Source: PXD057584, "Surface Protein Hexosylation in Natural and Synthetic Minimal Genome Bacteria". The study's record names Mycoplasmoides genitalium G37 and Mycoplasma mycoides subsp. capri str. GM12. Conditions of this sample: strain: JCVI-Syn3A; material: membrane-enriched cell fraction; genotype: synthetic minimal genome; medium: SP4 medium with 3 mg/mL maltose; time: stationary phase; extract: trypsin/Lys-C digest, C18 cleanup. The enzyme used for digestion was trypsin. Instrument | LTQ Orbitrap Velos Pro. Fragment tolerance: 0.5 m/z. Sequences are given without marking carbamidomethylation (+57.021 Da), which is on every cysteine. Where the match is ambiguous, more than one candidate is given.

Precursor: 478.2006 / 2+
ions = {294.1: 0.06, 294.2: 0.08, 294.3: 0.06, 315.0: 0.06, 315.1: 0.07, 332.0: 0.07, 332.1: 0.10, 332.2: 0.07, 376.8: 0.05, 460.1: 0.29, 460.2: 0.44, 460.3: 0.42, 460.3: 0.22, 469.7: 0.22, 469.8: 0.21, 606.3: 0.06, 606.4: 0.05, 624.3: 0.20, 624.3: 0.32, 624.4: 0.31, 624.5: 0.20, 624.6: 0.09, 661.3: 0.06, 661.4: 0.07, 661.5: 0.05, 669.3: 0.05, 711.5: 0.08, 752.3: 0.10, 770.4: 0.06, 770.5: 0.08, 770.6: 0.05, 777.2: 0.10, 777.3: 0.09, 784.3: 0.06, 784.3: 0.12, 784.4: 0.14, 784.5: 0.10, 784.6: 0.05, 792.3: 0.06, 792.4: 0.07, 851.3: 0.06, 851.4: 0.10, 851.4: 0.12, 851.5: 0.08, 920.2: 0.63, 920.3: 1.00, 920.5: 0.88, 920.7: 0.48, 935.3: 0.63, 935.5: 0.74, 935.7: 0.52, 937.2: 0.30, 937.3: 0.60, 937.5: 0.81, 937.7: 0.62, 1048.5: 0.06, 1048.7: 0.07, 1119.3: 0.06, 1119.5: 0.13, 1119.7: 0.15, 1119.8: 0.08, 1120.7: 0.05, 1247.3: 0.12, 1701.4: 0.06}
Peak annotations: y2 +FK 294.2, y5 +ESN 624.3, y6 +C 784.4, b3 +NGC 332.1, y5-H2O 606.3, b3-NH3 315.1, b7-NH3 792.4
Assignment: NGCESNFK (confidence 45%)